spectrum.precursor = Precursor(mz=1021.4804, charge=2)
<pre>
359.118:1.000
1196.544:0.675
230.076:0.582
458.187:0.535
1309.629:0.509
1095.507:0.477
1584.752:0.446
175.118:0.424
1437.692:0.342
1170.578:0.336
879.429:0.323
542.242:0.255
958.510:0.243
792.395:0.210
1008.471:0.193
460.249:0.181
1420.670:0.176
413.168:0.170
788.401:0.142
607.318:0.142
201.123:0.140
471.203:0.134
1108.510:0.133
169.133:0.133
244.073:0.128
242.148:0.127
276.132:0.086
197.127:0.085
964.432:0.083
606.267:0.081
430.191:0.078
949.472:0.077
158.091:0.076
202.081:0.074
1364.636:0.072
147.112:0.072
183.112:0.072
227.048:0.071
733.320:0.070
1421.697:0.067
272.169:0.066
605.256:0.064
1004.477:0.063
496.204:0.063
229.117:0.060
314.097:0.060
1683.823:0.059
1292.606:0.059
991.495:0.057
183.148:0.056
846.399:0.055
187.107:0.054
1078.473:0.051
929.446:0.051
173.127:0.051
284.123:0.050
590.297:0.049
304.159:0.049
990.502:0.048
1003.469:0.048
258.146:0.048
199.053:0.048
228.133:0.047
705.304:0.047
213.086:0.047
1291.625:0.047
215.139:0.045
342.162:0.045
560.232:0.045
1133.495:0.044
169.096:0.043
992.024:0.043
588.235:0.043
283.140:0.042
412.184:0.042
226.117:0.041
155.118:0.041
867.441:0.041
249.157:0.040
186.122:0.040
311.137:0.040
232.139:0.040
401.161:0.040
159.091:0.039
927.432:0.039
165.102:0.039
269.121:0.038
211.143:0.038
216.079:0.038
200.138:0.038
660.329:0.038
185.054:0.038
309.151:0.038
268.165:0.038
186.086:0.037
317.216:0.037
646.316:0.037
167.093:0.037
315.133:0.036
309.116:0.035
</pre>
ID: (+57.02)-GDEVFQLTSESGQFGVER
Match confidence: 70%
Competing matches: GD(+57.02)EVFQLTSESGQFGVER, 5%
The site of the modification is ambiguous.
Interpreted peaks (first sequence): 359.118 = b(3) | 1196.544 = y(11) | 230.076 = b(2) | 458.187 = b(4) | 1309.629 = y(12) | 1095.507 = y(10) | 1584.752 = y(14) | 175.118 = y(1) | 1437.692 = y(13) | 879.429 = y(8) | 792.395 = y(7) | 1008.471 = y(9) | 460.249 = y(4) | 1420.670 = y(13)-NH3 | 607.318 = y(5) | 201.123 = int EV-CO | 242.148 = int QL | 276.132 = int FQ | 197.127 = int LT-H2O | 430.191 = a(4) | 158.091 = y(1)-NH3 | 202.081 = a(2) | 733.320 = b(6) | 605.256 = b(5) | 229.117 = int EV | 1683.823 = y(15) | 1292.606 = y(12)-NH3 | 846.399 = b(7) | 1078.473 = y(10)-NH3 | 929.446 = b(8)-H2O | 590.297 = y(5)-NH3 | 304.159 = y(2) | 1291.625 = y(12)-H2O | 215.139 = int LT | 186.086 = int GQ | 646.316 = y(12)-H2O++

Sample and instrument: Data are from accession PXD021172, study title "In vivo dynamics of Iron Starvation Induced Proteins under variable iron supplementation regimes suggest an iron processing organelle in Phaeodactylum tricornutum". Sample species: Phaeodactylum tricornutum. The protein sample was treated with trypsin for digestion. Instrument of acquisition: Q Exactive Plus.